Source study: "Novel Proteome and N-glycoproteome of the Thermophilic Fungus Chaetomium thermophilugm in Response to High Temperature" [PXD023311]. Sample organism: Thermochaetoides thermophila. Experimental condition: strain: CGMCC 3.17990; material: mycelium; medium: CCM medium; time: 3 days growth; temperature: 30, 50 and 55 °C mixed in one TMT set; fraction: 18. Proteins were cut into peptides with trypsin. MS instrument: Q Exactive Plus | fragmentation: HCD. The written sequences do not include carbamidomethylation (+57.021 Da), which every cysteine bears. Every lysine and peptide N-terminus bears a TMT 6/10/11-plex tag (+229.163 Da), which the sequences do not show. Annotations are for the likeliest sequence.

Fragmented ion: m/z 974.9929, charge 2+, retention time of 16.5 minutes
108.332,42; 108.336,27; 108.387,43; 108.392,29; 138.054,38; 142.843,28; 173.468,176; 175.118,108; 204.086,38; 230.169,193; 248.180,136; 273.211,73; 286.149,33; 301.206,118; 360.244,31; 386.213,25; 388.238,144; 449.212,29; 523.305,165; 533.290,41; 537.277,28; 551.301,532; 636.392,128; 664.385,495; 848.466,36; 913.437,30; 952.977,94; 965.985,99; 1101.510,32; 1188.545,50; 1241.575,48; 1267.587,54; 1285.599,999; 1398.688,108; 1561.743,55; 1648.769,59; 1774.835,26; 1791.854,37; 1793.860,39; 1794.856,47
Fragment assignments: y12 (1285.599), b3 (551.301), b4 (664.385), whole tag (230.169), a3 (523.305), b2 (388.238), a4 (636.392), b1 (301.206), y1 (175.118), y13 (1398.688), prec-H2O++ (965.985), a1 (273.211), y15 (1648.769), y14 (1561.743), y12-H2O (1267.587), y11 (1188.545), b3-H2O (533.290), b6 (848.466), y2-NH3 (286.149), y10 (1101.510), a2 (360.244), y8 (913.437), y3-NH3 (449.212), y4 (537.277)
Best match: ASYIPSSTSTTSAYQR
Confidence: 0.99
Chemical formula: C81[13C]4H134N21[15N]O30
Monoisotopic mass: 1947.9741 Da
Precursor mass error: -1.5 ppm
Explained intensity: 81%
Cleavages seen: 9 of 15
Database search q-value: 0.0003
Protein: Putative rho1 guanine nucleotide exchange factor (CTHT_0013450, G0S1F9)
Protein's organism: Chaetomium thermophilum
Observed mass: 1947.971 Da